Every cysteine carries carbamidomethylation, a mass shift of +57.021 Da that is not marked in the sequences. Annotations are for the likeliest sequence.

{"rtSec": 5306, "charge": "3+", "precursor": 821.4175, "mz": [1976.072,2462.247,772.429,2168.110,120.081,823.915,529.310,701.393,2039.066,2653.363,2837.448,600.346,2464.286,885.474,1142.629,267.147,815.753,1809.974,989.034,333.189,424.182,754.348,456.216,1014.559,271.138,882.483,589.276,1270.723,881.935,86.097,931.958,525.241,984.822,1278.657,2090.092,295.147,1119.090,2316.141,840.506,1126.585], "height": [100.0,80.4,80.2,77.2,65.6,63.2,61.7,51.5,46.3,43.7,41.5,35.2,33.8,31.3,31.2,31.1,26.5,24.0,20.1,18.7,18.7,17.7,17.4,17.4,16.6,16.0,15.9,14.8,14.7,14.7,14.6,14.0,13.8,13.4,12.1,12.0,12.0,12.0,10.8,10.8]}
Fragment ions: immonium L/I (86.097) | immonium F (120.081) | a2+ (267.147) | b2+ (295.147) | y2+ (333.189) | b3+ (424.182) | b4+ (525.241) | y4+ (529.310) | y5+ (600.346) | y6+ (701.393) | b6+ (754.348) | y7+ (772.429) | precursor-NH3+++ (815.753) | b16++ (931.958) | y9+ (1014.559) | y11+ (1142.629) | y12+ (1270.723) | y16+ (1809.974) | y18+ (2039.066) | y19+ (2168.110) | b20+ (2316.141) | precursor+ (2462.247)
Putative peptide: FFETQTFYQKGAELATAPVWK
Match probability: 99%
Modified residues: none; Chemical formula: C118H168N26O32; Calculated mass: 2461.2318 Da; Precursor mass error: -0.5 ppm; Bond coverage: 14 of 20; Precursor neutral mass: 2461.231 Da

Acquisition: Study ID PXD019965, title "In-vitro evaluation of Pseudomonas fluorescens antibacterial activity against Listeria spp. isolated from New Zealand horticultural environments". Source species: Pseudomonas fluorescens. The protein sample was treated with trypsin for digestion. The instrument in this experiment was TripleTOF 6600.